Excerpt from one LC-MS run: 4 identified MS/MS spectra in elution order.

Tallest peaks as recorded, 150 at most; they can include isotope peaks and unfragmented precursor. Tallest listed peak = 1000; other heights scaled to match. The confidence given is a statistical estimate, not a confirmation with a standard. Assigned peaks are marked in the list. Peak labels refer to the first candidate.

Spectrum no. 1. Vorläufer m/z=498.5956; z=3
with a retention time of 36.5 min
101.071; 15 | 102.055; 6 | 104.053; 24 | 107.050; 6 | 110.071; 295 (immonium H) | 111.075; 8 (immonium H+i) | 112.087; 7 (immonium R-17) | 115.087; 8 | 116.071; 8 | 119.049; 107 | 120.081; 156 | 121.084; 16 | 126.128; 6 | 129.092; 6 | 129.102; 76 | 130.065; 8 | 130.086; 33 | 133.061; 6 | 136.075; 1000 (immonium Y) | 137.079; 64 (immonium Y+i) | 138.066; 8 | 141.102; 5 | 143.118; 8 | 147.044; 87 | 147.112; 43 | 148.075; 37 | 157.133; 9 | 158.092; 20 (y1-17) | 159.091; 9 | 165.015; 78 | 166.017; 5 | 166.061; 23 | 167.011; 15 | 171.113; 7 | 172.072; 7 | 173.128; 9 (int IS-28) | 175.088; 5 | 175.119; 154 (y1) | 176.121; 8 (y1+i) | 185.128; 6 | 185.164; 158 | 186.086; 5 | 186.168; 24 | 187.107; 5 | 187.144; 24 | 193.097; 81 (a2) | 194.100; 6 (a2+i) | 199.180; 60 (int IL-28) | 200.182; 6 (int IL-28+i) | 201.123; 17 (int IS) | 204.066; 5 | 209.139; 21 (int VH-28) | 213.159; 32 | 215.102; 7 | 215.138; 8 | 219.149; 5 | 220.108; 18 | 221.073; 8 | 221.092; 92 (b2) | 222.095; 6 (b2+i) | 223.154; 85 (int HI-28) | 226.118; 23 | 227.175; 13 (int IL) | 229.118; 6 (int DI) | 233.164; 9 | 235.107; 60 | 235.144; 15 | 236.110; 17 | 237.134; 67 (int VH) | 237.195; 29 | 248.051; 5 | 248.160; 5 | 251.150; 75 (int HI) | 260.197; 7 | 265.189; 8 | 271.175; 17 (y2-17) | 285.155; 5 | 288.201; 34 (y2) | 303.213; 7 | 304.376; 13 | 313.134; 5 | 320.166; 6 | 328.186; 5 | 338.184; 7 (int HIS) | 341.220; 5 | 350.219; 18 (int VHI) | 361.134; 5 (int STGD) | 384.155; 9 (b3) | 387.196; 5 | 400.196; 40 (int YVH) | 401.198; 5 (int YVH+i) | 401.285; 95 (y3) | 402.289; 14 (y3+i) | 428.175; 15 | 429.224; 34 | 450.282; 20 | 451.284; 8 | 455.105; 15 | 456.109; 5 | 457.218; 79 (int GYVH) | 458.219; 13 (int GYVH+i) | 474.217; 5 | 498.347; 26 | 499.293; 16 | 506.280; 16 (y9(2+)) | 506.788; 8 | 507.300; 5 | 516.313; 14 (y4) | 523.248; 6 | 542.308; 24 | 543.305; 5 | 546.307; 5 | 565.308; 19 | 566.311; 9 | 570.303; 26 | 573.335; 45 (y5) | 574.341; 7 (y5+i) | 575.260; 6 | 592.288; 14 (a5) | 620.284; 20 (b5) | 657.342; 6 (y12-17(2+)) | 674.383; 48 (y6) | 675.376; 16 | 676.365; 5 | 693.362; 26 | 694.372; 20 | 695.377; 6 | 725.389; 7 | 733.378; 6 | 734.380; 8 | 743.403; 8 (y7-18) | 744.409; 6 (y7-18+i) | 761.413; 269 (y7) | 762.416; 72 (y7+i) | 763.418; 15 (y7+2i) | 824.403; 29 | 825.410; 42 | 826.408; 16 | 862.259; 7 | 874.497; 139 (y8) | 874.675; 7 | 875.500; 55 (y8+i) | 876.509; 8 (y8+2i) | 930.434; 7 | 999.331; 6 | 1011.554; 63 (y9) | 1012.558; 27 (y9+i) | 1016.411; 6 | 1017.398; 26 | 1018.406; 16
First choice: YGYVHISTGDILR [firm, 99%]
Chemical formula: C68H104N18O20
Precursor error: -1.6 ppm
Intensity explained: 64%
Cleavages seen: 11 of 12

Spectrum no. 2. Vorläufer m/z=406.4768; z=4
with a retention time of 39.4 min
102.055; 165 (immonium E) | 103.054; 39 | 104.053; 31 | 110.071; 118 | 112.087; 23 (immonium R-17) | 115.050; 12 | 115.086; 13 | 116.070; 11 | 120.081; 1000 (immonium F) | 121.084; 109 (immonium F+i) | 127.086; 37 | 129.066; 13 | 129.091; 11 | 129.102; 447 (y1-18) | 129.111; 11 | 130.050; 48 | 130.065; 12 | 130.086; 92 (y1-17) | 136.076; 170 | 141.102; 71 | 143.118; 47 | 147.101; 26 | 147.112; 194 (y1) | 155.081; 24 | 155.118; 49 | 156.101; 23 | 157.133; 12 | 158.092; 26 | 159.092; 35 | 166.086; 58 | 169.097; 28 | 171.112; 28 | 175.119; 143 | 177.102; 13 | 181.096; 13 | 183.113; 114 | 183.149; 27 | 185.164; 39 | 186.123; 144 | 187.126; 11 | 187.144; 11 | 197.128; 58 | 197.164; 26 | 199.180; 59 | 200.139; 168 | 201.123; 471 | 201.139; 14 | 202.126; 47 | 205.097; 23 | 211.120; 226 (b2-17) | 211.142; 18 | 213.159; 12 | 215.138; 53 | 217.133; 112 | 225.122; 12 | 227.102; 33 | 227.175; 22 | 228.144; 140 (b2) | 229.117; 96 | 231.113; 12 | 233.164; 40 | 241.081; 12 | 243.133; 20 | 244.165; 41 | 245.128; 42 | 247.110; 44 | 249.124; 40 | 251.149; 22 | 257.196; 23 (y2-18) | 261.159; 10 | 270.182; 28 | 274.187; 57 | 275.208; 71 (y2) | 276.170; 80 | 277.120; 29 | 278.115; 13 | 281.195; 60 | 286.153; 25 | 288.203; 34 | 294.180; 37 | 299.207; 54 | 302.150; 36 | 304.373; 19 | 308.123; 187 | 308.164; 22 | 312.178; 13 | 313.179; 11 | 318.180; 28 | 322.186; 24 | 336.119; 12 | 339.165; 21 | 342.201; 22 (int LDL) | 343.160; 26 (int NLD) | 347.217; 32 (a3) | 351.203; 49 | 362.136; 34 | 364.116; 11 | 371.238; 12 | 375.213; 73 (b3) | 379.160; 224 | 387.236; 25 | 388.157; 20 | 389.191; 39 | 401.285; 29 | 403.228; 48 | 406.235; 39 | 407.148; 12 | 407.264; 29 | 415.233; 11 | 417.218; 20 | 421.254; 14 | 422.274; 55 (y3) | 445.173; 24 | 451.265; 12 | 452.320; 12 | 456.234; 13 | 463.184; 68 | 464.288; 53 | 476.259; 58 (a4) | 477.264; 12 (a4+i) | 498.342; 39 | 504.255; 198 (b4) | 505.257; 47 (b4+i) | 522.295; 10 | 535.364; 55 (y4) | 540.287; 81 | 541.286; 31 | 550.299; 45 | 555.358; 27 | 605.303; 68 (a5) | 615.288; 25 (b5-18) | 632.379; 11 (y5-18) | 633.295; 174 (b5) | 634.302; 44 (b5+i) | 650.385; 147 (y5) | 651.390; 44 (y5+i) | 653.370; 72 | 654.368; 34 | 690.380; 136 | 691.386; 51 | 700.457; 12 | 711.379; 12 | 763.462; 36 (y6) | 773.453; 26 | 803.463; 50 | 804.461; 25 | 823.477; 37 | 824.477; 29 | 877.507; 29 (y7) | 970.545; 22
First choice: ARFEELNLDLFKK [firm, 99%]
Chemical formula: C75H119N19O21
Precursor error: -2.9 ppm
Intensity explained: 41%
Cleavages seen: 11 of 12

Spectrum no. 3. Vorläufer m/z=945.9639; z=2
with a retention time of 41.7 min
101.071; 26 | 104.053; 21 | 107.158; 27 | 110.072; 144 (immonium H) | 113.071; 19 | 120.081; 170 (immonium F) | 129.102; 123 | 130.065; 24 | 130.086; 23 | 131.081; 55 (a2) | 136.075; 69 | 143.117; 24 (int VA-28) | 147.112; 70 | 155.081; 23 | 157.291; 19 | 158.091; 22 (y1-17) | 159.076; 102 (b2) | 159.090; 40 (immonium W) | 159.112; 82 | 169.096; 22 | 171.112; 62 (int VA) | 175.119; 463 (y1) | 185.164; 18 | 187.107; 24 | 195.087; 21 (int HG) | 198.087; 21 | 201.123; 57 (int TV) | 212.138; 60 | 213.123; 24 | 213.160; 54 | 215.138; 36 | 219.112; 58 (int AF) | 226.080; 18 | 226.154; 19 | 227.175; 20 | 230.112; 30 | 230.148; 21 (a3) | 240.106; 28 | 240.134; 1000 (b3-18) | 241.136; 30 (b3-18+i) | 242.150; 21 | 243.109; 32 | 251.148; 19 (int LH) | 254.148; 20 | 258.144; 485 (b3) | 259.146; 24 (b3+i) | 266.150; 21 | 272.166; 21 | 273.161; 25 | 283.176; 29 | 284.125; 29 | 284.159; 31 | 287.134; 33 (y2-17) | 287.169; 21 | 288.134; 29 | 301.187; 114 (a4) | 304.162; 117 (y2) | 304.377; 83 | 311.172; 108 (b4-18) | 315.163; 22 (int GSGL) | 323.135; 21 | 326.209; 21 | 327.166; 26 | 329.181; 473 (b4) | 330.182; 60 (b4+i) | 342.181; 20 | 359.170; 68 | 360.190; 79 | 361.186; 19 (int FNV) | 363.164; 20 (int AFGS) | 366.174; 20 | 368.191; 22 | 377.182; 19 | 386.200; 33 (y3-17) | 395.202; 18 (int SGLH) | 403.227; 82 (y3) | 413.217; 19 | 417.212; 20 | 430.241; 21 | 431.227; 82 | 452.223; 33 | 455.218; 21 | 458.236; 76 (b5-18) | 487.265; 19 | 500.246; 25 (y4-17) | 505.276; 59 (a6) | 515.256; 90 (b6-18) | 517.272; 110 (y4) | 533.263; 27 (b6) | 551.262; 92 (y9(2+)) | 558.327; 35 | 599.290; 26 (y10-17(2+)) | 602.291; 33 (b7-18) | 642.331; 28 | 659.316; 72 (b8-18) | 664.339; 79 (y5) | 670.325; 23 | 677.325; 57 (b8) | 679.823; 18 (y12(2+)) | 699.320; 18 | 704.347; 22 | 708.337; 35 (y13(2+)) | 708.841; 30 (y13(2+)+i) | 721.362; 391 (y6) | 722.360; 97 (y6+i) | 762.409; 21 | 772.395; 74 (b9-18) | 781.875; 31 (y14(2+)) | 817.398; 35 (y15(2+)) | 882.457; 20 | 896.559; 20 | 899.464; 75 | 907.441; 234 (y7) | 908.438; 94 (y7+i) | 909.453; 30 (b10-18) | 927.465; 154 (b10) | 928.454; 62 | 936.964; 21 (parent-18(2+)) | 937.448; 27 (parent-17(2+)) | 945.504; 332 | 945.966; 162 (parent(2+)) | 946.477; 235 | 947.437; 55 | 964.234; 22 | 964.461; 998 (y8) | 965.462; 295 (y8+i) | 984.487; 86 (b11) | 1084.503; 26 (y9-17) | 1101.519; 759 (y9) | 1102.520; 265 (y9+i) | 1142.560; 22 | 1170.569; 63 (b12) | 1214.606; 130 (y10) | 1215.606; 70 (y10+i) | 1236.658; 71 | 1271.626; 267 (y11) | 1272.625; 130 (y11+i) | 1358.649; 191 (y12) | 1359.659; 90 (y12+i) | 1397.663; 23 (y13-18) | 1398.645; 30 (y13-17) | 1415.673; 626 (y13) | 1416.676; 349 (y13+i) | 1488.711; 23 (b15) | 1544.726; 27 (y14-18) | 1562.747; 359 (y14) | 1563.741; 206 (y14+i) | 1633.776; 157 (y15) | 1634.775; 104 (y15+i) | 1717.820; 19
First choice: GTVAFGSGLHGWGFNVER [firm, 99%]
Chemical formula: C86H123N25O24
Precursor error: -2.1 ppm
Intensity explained: 80%
Cleavages seen: 16 of 17

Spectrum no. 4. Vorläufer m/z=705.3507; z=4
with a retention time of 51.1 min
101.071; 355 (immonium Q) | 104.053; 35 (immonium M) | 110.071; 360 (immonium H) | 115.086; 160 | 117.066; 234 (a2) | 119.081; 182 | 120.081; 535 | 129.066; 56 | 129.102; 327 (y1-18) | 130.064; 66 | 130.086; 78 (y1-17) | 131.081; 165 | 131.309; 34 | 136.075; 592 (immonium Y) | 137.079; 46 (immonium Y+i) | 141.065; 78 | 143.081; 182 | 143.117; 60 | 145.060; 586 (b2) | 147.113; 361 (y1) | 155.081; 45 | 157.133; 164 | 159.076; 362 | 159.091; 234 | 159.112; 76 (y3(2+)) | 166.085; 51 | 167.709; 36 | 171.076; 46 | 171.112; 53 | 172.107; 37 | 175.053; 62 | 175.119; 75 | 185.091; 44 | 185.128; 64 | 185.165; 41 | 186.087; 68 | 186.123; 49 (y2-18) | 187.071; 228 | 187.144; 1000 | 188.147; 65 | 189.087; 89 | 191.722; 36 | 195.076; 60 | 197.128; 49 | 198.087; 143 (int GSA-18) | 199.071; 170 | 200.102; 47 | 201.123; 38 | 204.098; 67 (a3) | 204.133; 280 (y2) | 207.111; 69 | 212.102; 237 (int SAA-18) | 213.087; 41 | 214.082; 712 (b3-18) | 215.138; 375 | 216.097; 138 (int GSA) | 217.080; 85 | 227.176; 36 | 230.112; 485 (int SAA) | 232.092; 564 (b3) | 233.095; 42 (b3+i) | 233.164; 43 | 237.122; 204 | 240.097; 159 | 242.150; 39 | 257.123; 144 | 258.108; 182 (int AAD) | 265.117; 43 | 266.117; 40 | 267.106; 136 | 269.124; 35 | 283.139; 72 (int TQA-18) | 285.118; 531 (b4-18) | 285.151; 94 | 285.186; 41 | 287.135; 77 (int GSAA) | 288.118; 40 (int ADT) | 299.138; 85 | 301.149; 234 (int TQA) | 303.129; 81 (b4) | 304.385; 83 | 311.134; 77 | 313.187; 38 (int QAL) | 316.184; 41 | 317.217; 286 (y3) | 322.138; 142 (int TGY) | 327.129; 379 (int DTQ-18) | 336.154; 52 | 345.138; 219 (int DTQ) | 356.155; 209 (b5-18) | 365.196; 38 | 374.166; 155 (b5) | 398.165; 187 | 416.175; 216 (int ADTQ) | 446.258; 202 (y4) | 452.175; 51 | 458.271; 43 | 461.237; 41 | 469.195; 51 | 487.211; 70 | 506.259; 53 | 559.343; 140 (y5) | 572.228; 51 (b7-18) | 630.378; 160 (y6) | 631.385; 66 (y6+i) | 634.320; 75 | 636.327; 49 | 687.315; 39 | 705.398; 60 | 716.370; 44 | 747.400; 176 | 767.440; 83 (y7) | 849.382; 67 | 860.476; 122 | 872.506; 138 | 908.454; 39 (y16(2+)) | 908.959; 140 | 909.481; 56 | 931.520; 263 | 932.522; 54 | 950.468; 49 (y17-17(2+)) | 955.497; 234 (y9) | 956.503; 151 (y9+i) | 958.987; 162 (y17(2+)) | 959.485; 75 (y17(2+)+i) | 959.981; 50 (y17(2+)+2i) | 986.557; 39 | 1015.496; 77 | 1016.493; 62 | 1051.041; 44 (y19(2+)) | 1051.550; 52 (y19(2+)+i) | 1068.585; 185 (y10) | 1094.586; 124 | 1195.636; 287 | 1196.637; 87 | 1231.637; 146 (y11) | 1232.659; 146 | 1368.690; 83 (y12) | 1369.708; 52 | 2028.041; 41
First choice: SGSAADTQALTGYVQHYLGMHAIELGK [firm, 99%]
Chemical formula: C123H192N34O40S
Precursor error: -0.7 ppm
Intensity explained: 53%
Cleavages seen: 18 of 26

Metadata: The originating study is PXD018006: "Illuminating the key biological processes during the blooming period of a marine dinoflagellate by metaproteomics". Sampled organism(s): Prorocentrum donghaiense. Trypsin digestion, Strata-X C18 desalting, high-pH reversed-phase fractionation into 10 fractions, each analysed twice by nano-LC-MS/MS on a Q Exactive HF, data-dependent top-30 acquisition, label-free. Protease used: trypsin. How were the spectra acquired? On Q Exactive HF, using HCD.